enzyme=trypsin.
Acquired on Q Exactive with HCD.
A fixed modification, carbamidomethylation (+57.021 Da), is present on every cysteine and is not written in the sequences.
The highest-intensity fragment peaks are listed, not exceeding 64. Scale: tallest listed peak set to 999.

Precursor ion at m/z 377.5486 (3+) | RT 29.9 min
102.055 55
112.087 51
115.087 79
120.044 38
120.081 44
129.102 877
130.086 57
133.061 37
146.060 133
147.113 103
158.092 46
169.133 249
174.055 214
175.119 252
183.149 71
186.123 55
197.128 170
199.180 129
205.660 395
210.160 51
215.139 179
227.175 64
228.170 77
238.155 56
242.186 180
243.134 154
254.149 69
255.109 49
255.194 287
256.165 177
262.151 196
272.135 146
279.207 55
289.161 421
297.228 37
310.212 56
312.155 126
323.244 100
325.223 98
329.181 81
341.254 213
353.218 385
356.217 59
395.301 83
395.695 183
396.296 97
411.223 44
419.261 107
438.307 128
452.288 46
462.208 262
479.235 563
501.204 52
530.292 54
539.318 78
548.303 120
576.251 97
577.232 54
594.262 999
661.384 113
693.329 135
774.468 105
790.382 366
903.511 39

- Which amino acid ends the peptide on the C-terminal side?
  R = arginine.

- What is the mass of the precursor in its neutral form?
  Taking the proton mass 1.00728 off the m/z and then multiplying by 3 gives 1129.624 Da.

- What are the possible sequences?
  {"IKVPVDW[+3.9949]NR": "probable"}

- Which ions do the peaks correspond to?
  112.087 (imm R-NH3) | 158.092 (y1-NH3) | 169.133 (internal VP-CO) | 175.119 (y1) | 197.128 (internal VP) | 228.170 (internal KV) | 242.186 (b2) | 272.135 (y2-NH3) | 289.161 (y2) | 312.155 (internal PVD) | 323.244 (b3-H2O) | 325.223 (internal KVP) | 341.254 (b3) | 395.695 (y6++) | 411.223 (internal VPVD) | 438.307 (b4) | 462.208 (y3-NH3) | 479.235 (y3) | 576.251 (y4-H2O) | 577.232 (y4-NH3) | 594.262 (y4) | 693.329 (y5) | 790.382 (y6)

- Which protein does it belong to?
  Plastin-2 (LCP1, P13796), residues 433 to 441.

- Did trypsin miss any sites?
  After K2; 1 in total.

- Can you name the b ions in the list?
  b2, b3 and b4.